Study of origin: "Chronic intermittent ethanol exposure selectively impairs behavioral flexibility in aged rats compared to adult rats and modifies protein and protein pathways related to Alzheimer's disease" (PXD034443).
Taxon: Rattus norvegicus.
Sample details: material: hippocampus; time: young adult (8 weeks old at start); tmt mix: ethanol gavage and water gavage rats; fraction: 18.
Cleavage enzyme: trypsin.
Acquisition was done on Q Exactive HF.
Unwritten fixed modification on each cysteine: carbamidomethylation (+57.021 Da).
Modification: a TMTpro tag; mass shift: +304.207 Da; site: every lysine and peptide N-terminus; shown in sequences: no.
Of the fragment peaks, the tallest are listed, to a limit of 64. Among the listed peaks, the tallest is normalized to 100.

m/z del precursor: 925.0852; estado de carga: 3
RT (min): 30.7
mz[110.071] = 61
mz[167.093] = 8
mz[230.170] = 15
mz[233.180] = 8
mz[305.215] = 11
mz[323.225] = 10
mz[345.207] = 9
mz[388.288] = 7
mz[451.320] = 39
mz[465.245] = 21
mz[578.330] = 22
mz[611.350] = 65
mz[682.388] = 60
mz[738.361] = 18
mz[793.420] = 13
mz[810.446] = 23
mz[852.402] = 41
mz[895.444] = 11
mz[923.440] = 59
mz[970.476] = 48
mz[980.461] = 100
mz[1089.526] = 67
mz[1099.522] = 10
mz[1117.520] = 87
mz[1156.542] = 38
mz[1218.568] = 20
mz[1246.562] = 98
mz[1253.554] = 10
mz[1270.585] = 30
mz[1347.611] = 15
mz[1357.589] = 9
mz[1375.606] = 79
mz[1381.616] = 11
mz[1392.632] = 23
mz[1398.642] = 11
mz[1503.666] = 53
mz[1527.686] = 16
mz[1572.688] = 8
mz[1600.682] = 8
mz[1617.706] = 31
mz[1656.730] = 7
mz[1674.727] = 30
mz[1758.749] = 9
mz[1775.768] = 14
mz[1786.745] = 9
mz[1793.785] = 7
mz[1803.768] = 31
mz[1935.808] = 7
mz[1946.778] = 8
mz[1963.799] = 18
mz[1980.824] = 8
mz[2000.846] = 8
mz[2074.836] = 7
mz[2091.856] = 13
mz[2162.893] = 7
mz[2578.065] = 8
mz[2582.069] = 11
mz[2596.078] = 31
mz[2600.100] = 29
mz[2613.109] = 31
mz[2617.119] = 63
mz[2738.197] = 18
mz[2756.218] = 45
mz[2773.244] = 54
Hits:
1. CLCNAGHEEQNGECQACK (99%)
Mods: only the fixed ones | Elemental formula: C97[13C]14H179N31[15N]4O39S4 | Calculated monoisotopic mass: 2772.2333 Da | Precursor mass error: +0.2 ppm | Share of listed intensity explained: 80% | Backbone bonds with an ion: 17 of 17 | Protein match: receptor protein-tyrosine kinase (Epha4, D3ZZK3) | Organism: Rattus norvegicus | Observed mass: 2772.234 Da | Cleavage: one end was not made by the enzyme
Fragment matches:
110.071,H immonium
305.215,tag ion
451.320,y1
465.245,b1
578.330,b2
611.350,y2
682.388,y3
738.361,b3
793.420,y4-NH3
810.446,y4
852.402,b4
895.444,a5
923.440,b5
970.476,y5
980.461,b6
1089.526,a7
1099.522,y6
1117.520,b7
1156.542,y7
1218.568,a8
1246.562,b8
1253.554,y8-NH3
1270.585,y8
1347.611,a9
1357.589,b9-H2O
1375.606,b9
1381.616,y9-NH3
1398.642,y9
1503.666,b10
1527.686,y10
1600.682,b11-NH3
1617.706,b11
1656.730,y11
1674.727,b12
1775.768,y12-H2O
1786.745,b13-NH3
1793.785,y12
1803.768,b13
1935.808,a14
1946.778,b14-NH3
1963.799,b14
2074.836,b15-NH3
2091.856,b15
2162.893,b16
2773.244,precursor